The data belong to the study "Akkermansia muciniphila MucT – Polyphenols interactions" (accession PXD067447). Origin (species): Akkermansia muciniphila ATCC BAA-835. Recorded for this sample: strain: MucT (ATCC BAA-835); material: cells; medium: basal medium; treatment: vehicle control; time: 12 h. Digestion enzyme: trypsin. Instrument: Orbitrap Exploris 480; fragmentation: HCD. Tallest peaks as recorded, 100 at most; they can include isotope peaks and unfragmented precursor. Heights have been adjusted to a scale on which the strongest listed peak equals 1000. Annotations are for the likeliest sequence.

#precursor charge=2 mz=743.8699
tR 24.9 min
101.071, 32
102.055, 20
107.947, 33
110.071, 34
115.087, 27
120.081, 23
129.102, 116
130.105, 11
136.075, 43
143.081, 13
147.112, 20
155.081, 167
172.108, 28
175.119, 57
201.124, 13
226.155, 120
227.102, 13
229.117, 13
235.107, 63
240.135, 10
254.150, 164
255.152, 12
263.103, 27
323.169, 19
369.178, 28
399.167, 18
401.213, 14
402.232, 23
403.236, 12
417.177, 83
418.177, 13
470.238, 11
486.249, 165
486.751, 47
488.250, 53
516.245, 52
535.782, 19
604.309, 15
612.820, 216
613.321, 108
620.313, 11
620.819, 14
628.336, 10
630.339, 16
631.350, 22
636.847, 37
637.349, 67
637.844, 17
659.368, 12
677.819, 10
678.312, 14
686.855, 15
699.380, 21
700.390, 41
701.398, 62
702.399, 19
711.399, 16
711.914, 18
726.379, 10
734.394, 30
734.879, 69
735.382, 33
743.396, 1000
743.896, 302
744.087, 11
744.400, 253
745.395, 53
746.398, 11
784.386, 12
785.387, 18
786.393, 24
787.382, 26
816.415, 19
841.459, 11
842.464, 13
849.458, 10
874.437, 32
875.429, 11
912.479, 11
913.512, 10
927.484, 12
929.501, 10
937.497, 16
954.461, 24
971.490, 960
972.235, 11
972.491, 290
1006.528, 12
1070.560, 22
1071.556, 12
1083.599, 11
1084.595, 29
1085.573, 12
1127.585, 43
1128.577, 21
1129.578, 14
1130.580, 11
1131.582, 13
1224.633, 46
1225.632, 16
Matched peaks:
| m/z | ion |
|---|---|
| 175.119 | y(1)+ +R |
| 631.350 | y(6)+ |
| 874.437 | y(8)+ +EN |
| 971.490 | y(9)+ +P |
| 486.249 | y(9)++ |
| 1070.560 | y(10)+ +V |
| 535.782 | y(10)++ |
| 1127.585 | y(11)+ +G |
| 1224.633 | y(12)+ +P |
| 612.820 | y(12)++ |
| 263.103 | b(2)+ +DF |
| 417.177 | b(4)+ +PG |
| 516.245 | b(5)+ +V |
| 954.461 | y(9)-NH3+ |
| 604.309 | y(12)-NH3++ |
| 399.167 | b(4)-H2O+ |
| 235.107 | a(2)+ |
| 488.250 | a(5)+ |
| 155.081 | PG internal |
| 201.124 | TV internal |
| 227.102 | PE internal |
| 254.150 | PGV internal |
| 101.071 | immonium Q |
| 102.055 | immonium E |
| 120.081 | immonium F |
| 255.152 | PGV internal iso1 |
| 418.177 | b(4)+ iso1 |
| 486.751 | y(9)++ iso1 |
| 613.321 | y(12)++ iso1 |
| 972.491 | y(9)+ iso1 |
| 1071.556 | y(10)+ iso1 |
| 1225.632 | y(12)+ iso1 |
Candidate: DFPGVPENGAQTVR
Posterior probability: 0.99
Elemental formula: C64H99N19O22 | Calculated mass: 1485.7212 Da | Bond coverage: 7 of 13 | Organism: Akkermansia muciniphila | Observed mass: 1485.725 Da | Order taken from the database: D1-F2, E7-N8, G9-V13